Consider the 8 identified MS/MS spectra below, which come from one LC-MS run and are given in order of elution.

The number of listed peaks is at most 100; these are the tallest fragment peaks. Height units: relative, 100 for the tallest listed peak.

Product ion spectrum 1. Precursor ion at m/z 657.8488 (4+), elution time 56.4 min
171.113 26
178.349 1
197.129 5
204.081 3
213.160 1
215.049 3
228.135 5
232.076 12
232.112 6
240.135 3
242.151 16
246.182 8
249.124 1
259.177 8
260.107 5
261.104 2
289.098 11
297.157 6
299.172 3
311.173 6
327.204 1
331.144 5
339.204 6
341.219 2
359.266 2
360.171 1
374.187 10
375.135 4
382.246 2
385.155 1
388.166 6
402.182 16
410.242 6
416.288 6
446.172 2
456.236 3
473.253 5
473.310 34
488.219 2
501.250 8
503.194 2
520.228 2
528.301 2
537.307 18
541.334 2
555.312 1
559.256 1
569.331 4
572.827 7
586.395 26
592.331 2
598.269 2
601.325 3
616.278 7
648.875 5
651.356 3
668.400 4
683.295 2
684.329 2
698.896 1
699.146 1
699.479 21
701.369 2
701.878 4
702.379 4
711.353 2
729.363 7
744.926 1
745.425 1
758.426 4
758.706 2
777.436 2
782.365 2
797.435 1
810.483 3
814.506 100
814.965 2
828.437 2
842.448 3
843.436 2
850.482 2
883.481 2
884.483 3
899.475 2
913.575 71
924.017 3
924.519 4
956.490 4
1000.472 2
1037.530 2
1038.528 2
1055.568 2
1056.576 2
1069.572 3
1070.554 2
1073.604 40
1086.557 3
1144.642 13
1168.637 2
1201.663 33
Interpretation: HNGPNYVFALLTGYRDPPAGISIR
P(correct): 90%
Other possibilities: n/a
Measured neutral mass: 2627.366 Da
Fragment ions: y8 (810.483), y12++ (651.356), y13++ (701.878), y14++ (758.426), y15++ (814.965), y16++ (850.482), y17++ (924.017), b5 (520.228), b6 (683.295), b7 (782.365), b9 (1000.472), b15-H2O++ (843.436), y13++ iso1 (702.379), y17++ iso1 (924.519)
Looks chimeric with: LGAC[+57.0215]VDLLGGLVK (2+, m/z 657.88): b2 (171.113), b3 (242.151), y2 (246.182), y3 (359.266), b4 (402.182), y4 (416.288), y5 (473.310), b5 (501.250), y6 (586.395), b6 (616.278), y7 (699.479), b7 (729.363), y8 (814.506), b8 (842.448), b9 (899.475), y9 (913.575), b10 (956.490), b11 (1069.572), y10 (1073.604), y11 (1144.642), y12 (1201.663)

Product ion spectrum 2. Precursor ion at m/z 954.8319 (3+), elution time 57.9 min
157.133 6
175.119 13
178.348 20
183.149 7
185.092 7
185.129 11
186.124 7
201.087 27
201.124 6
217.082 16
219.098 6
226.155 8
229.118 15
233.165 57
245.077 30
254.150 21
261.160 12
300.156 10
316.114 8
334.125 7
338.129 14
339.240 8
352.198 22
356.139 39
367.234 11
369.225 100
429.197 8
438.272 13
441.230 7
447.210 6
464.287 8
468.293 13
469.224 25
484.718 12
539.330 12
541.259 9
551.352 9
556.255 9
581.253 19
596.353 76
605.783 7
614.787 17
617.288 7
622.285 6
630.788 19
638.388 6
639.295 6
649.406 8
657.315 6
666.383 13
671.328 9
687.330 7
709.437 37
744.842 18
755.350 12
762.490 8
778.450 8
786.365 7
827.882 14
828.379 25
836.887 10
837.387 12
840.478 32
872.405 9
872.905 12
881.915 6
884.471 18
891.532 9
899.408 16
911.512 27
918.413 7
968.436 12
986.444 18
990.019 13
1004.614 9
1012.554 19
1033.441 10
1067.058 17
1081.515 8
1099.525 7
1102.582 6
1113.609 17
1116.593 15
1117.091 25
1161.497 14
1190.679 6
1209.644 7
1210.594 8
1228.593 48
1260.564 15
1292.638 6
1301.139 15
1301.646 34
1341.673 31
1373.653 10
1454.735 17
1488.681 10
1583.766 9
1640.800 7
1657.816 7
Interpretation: MSHISTGGGASLELLEGKPLPGVLALDEA
P(correct): 99%
Other possibilities: n/a
Measured neutral mass: 2861.474 Da
Fragment ions: y2 (219.098), y3 (334.125), y4 (447.210), y9 (884.471), b3 (356.139), b4 (469.224), b5 (556.255), b10 (899.408), b11 (986.444), b12 (1099.525), b13++ (614.787), b14++ (671.328), b15 (1454.735), b16 (1583.766), b17 (1640.800), b20++ (990.019), b22++ (1067.058), b23++ (1116.593), y2-H2O (201.087), y3-H2O (316.114), y4-H2O (429.197), b3-H2O (338.129), b6-H2O (639.295), b11-H2O (968.436), b11-H2O++ (484.718), b12-H2O (1081.515), b12-H2O++ (541.259), b13-H2O++ (605.783), a4 (441.230), PGV internal (254.150), LEG internal (300.156), KPL internal (339.240), LPGV internal (367.234), PGVLA internal (438.272), PLPGV internal (464.287), b23++ iso1 (1117.091)
Looks chimeric with: FIPSNTFAHYDQVLDTTAMLGAVPPR (3+, m/z 954.48): y1 (175.119), b2 (261.160), y3 (369.225), y4 (468.293), y5 (539.330), y6 (596.353), y7 (709.437), y8 (840.478), y9 (911.512), y11 (1113.609)

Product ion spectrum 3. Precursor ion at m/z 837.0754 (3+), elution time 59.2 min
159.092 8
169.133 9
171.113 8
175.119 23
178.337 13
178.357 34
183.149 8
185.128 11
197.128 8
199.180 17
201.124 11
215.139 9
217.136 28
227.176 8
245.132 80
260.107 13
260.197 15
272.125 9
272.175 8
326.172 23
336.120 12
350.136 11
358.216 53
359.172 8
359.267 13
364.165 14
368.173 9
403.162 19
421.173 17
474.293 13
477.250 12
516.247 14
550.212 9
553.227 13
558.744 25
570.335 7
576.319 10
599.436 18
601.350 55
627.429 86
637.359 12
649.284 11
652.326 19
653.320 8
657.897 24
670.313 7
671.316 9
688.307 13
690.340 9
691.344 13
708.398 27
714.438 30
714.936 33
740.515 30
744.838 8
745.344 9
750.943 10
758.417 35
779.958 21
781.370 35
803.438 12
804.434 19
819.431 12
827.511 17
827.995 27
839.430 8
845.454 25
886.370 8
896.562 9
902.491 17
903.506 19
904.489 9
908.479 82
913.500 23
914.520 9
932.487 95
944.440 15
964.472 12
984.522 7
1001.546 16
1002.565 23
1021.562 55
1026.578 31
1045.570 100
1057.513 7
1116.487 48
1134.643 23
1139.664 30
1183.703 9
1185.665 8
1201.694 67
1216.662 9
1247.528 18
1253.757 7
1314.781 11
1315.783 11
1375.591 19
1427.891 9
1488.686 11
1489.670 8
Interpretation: MVHNGIEYGDMQLIAEAYDVLK
P(correct): 99%
Other possibilities: n/a
Measured neutral mass: 2508.204 Da
Fragment ions: y2 (260.197), y3 (359.267), y4 (474.293), y5 (637.359), y6 (708.398), y8 (908.479), y9 (1021.562), y10 (1134.643), b3 (368.173), b6 (652.326), b7 (781.370), b8 (944.440), b10 (1116.487), b10++ (558.744), b11 (1247.528), b12 (1375.591), b12++ (688.307), b13 (1488.686), b13++ (744.838), y7-H2O (819.431), AEA internal (272.125), YGD internal (336.120), EYG internal (350.136), b13++ iso1 (745.344)

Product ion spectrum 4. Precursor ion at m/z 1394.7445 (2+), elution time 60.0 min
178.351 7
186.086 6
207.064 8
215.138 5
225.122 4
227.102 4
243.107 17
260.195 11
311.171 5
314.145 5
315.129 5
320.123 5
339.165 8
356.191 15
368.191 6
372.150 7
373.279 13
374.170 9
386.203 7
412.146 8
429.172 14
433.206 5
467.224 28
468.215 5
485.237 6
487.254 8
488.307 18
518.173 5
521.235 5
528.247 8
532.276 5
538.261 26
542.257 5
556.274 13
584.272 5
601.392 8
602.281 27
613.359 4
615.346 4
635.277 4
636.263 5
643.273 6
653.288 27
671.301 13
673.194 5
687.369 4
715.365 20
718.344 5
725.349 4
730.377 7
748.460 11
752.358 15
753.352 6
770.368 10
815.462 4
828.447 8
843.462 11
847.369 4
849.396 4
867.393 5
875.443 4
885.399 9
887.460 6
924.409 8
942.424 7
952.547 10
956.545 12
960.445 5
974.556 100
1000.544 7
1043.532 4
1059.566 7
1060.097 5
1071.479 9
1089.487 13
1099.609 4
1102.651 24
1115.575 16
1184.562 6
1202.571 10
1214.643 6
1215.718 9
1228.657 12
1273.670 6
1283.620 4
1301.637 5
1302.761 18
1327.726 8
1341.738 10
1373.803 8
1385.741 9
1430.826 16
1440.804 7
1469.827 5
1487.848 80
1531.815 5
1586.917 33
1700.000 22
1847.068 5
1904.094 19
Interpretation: ELGGQADVDGFLVGGASLKPEFIDIIK
P(correct): 99%
Other possibilities: n/a
Measured neutral mass: 2787.474 Da
Fragment ions: y2 (260.195), y3 (373.279), y4 (488.307), y5 (601.392), y6 (748.460), y8 (974.556), y9 (1102.651), y11 (1302.761), y12 (1373.803), y13 (1430.826), y14 (1487.848), y15 (1586.917), y16 (1700.000), y17 (1847.068), y18 (1904.094), y18++ (952.547), y25++ (1273.670), b5 (485.237), b6 (556.274), b7 (671.301), b8 (770.368), b9 (885.399), b10 (942.424), b11 (1089.487), b12 (1202.571), b13 (1301.637), y8-H2O (956.545), y14-H2O (1469.827), b2-H2O (225.122), b4-H2O (339.165), b5-H2O (467.224), b5-NH3 (468.215), b6-H2O (538.261), b7-H2O (653.288), b8-H2O (752.358), b9-H2O (867.393), b10-H2O (924.409), b11-H2O (1071.479), b12-H2O (1184.562), b13-H2O (1283.620), a2 (215.138), parent-H2O++ (1385.741), GQ internal (186.086), PE internal (227.102), GGQ internal (243.107), GGQA internal (314.145), QAD internal (315.129), DGF internal (320.123), LGGQ internal (356.191), GQAD internal (372.150), PEF internal (374.170), DGFL internal (433.206), PEFI internal (487.254), PEFID internal (602.281), PEFIDI internal (715.365)

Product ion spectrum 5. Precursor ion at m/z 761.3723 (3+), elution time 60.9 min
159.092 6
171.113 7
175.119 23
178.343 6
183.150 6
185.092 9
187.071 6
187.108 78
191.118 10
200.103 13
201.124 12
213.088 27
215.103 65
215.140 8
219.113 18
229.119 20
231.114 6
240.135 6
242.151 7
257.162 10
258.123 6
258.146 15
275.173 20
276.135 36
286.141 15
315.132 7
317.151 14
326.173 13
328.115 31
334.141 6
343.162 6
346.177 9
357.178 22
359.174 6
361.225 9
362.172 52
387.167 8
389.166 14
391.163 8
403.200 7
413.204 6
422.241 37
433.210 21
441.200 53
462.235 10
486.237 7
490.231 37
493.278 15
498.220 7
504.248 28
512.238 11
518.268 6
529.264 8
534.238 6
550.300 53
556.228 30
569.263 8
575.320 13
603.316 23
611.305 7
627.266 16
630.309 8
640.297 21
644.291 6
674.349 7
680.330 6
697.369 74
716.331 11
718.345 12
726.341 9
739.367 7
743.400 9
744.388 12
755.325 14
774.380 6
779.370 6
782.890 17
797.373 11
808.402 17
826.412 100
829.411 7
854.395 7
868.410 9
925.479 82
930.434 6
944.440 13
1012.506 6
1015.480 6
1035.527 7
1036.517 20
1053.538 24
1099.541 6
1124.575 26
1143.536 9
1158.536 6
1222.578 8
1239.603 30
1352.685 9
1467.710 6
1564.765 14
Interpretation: DVFAGIDPDLDAQVEFGAFQK
P(correct): 99%
Other possibilities: n/a
Measured neutral mass: 2281.095 Da
Fragment ions: y2 (275.173), y3 (422.241), y4 (493.278), y5 (550.300), y6 (697.369), y7 (826.412), y8 (925.479), y9 (1053.538), y10 (1124.575), y11 (1239.603), y12 (1352.685), y13 (1467.710), y14 (1564.765), y14++ (782.890), b2 (215.103), b3 (362.172), b4 (433.210), b5 (490.231), b6 (603.316), b7 (718.345), b11 (1158.536), y2-H2O (257.162), y2-NH3 (258.146), y7-H2O (808.402), y9-H2O (1035.527), y9-NH3 (1036.517), y9-H2O++ (518.268), y11-NH3 (1222.578), y11-H2O++ (611.305), y14-NH3++ (774.380), a2 (187.108), a5 (462.235), a6 (575.320), GI internal (171.113), DP-CO internal (185.092), DA internal (187.071), FA-CO internal (191.118), AQ internal (200.103), ID-CO internal (201.124), DP internal (213.088), FA internal (219.113), ID internal (229.119), AGI internal (242.151), FQ internal (276.135), GID internal (286.141), DAQ internal (315.132), IDP internal (326.173), DPD internal (328.115), EFG internal (334.141), QVE internal (357.178), IDPD internal (441.200), QVEF internal (504.248), PDLDA internal (512.238), PDLDAQ internal (640.297)

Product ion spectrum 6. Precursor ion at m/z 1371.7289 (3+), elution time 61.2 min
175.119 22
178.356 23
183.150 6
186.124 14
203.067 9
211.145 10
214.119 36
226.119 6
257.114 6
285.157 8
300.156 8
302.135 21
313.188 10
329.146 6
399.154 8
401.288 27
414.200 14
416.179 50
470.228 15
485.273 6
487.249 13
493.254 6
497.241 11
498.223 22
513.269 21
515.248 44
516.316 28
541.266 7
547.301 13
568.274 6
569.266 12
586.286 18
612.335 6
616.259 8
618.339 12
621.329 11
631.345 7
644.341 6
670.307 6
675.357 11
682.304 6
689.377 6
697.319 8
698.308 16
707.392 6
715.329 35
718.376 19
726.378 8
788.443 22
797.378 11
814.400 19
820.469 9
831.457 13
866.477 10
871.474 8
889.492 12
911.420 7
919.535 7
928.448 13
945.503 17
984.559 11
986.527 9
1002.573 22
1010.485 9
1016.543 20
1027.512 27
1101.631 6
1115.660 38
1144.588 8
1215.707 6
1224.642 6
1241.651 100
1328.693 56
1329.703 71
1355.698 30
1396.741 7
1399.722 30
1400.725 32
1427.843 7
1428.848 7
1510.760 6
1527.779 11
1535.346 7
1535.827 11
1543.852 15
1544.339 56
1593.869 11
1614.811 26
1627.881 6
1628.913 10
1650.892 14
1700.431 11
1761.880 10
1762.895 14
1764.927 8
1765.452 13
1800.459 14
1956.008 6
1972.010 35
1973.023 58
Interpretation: SDVNVAEVNVPVVGGHAGITILPLFSQASPQANLSDDLIR
P(correct): 99%
Other possibilities: n/a
Measured neutral mass: 4112.165 Da
Fragment ions: y1 (175.119), y3 (401.288), y4 (516.316), y5 (631.345), y6 (718.376), y7 (831.457), y8 (945.503), y9 (1016.543), y10 (1144.588), y11 (1241.651), y11++ (621.329), y12 (1328.693), y13 (1399.722), y14 (1527.779), y15 (1614.811), y16 (1761.880), y18 (1972.010), y30++ (1543.852), b2 (203.067), b3 (302.135), b4 (416.179), b5 (515.248), b6 (586.286), b7 (715.329), b8 (814.400), b9 (928.448), b10 (1027.512), y14-NH3 (1510.760), b4-NH3 (399.154), b5-H2O (497.241), b5-NH3 (498.223), b6-H2O (568.274), b7-H2O (697.319), b7-NH3 (698.308), b8-NH3 (797.378), b9-NH3 (911.420), b10-NH3 (1010.485), a5 (487.249), LP-CO internal (183.150), VN-CO internal (186.124), LP internal (211.145), VN internal (214.119), PQ internal (226.119), NVA internal (285.157), VAE internal (300.156), VNV internal (313.188), DVN internal (329.146), NVAE internal (414.200), PVVGGH internal (547.301), PLFSQA internal (644.341), y12 iso1 (1329.703), y13 iso1 (1400.725), y16 iso1 (1762.895), y18 iso1 (1973.023)

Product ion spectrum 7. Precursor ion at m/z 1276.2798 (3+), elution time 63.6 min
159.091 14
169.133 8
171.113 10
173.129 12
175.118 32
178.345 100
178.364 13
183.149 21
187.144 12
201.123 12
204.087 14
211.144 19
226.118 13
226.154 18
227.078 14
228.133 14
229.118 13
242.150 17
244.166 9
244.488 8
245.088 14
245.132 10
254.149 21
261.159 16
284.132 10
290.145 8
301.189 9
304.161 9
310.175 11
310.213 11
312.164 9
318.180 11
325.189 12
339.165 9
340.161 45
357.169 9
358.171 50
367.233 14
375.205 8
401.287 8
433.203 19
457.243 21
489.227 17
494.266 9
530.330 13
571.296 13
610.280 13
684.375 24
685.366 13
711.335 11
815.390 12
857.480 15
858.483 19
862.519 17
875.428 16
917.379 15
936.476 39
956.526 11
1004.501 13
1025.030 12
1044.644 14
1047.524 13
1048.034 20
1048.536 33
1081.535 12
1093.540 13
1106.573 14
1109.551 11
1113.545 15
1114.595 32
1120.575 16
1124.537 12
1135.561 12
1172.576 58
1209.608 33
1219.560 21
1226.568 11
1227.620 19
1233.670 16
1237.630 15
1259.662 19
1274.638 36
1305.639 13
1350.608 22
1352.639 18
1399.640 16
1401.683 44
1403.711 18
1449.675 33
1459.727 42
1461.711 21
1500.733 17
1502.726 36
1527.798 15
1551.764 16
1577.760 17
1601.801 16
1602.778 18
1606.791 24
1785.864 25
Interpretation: LAEQAERYEEMVQFMEQLVTGATPAEELTVEER
P(correct): 90%
Other possibilities: n/a
Measured neutral mass: 3825.818 Da
Fragment ions: y1 (175.118), y2 (304.161), y3 (433.203), y8 (1004.501), y10 (1172.576), y13 (1401.683), y14 (1502.726), y15 (1601.801), b10 (1219.560), b10++ (610.280), b11 (1350.608), b12 (1449.675)

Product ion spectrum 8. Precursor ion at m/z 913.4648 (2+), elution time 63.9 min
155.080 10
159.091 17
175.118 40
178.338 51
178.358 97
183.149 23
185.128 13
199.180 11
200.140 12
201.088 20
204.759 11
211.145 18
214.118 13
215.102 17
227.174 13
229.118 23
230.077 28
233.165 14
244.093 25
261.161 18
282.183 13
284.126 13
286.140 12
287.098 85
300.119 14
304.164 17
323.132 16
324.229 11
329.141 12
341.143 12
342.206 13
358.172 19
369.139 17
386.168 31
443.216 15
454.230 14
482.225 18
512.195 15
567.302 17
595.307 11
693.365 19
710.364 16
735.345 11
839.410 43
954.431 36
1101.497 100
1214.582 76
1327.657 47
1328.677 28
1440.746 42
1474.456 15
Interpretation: DNGVLLIFDEVMTGFR
P(correct): 98%
Other possibilities: n/a
Measured neutral mass: 1824.915 Da
Fragment ions: y1 (175.118), y6 (710.364), y7 (839.410), y8 (954.431), y9 (1101.497), y10 (1214.582), y11 (1327.657), y12 (1440.746), b2 (230.077), b3 (287.098), b4 (386.168), b4-NH3 (369.139), b5-NH3 (482.225), b6-NH3 (595.307), a4 (358.172), LL-CO internal (199.180), LL internal (227.174), EV internal (229.118), IF-CO internal (233.165), IF internal (261.161)

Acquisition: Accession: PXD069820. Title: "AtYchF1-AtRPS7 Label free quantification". Sample species: Arabidopsis thaliana. Label-free proteomics of Arabidopsis seedlings overexpressing AtYchF1 or AtRPS7 in their respective knockdown mutant backgrounds. Lines expressing interaction-deficient mutant forms are included to assess the functional significance of the YchF1–RPS7 interaction, with Columbia wild type as a control. Total protein from 11-day-old whole seedlings, chloroform-methanol precipitation, urea lysis, DTT/iodoacetamide, overnight tryptic digestion, C18 desalting; label-free LC-MS/MS on an Orbitrap Fusion Lumos. Sample details: material: whole seedlings; time: 11 days old. Enzymatic digestion was performed using trypsin. Acquisition: HCD on Orbitrap Fusion Lumos.